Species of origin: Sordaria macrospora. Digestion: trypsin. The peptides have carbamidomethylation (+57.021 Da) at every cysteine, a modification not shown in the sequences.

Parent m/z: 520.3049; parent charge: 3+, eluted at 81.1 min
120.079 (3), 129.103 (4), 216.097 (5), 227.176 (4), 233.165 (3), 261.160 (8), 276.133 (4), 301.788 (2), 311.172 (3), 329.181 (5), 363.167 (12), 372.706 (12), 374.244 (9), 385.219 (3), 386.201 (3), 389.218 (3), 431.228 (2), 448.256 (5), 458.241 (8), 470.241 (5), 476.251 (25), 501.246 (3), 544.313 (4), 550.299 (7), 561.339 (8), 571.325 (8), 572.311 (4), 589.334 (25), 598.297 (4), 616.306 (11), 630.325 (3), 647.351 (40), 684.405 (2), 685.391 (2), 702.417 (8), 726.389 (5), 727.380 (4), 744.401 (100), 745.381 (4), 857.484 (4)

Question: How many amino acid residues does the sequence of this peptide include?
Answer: 13 residues long.

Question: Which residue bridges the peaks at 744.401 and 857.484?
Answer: A residue mass of 113.084, that of leucine or isoleucine (L/I), matches the observed gap of 113.083.

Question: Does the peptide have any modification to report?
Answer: Negative.

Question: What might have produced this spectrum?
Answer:
1) ISQFIIIPPFQQK [99%]

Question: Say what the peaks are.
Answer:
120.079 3 immonium F
129.103 4 y(1)-H2O
216.097 5 int(SQ)
227.176 4 int(II)
233.165 3 int(FI-CO)
261.160 8 int(FI)
276.133 4 int(QF)
301.788 2 unknown
311.172 3 b(3)-H2O
329.181 5 b(3)
363.167 12 int(SQF)
372.706 12 y(6) 2+
374.244 9 int(FII)
385.219 3 y(3)-H2O
386.201 3 y(3)-NH3
389.218 3 int(QFI)
431.228 2 unknown
448.256 5 a(4)
458.241 8 b(4)-H2O
470.241 5 int(PPFQ)
476.251 25 b(4)
501.246 3 int(PFQQ)
544.313 4 unknown
550.299 7 y(4)
561.339 8 a(5)
571.325 8 b(5)-H2O
572.311 4 b(5)-NH3
589.334 25 b(5)
598.297 4 int(PPFQQ)
616.306 11 unknown
630.325 3 y(5)-NH3
647.351 40 y(5)
684.405 2 b(6)-H2O
685.391 2 b(6)-NH3
702.417 8 b(6)
726.389 5 unknown
727.380 4 y(6)-NH3
744.401 100 y(6)
745.381 4 unknown
857.484 4 y(7)

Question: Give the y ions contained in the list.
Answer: y4, y5, y6 and y7.